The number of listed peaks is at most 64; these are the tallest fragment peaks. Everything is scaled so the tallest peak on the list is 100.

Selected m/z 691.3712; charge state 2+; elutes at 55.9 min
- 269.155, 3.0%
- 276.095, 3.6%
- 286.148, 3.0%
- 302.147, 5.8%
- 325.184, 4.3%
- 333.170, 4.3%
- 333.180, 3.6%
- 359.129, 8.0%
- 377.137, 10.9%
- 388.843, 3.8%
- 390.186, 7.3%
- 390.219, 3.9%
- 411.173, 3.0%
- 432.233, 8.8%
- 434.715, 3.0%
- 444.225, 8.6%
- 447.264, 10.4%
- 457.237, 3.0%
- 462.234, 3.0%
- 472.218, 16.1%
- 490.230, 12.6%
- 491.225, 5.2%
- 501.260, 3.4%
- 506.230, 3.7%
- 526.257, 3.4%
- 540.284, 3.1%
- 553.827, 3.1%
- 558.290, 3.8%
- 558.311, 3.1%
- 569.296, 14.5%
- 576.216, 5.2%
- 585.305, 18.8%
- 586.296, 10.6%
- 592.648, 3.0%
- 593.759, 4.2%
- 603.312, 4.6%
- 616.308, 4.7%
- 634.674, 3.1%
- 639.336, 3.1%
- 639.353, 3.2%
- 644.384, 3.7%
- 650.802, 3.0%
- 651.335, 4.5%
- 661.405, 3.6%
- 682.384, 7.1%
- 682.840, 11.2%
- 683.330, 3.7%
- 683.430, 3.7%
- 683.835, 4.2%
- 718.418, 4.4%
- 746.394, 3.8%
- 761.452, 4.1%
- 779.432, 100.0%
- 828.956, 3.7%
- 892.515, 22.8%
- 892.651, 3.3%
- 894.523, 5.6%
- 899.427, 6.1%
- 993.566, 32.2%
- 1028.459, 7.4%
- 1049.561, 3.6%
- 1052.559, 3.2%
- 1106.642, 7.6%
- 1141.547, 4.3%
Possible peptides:
- SGMLTLPLHVGEK (0.99)
Elemental formula: C61H104N16O18S
Error: -11.3 ppm
Share of listed intensity explained: 57%
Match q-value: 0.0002
Neutral mass: 1380.728 Da
Peptide ends: one end was not made by the enzyme
Labelled peaks: y3 333.18 | y4 432.23 | y5 569.30 | y6 682.38 | y7 779.43 | y7^2 390.22 | y8 892.52 | y9 993.57 | y10 1106.64 | y10^2 553.83 | b3 276.10 | b5 490.23 | b6 603.31 | b10 1049.56 | y12-17^2 639.35 | b5-18 472.22 | b6-18 585.31 | a5 462.23 | int(PLHV) 447.26

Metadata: The sample: organism: Macaca fascicularis; material: sperm. Digestion: trypsin. Measurements were performed with timsTOF Pro as the instrument.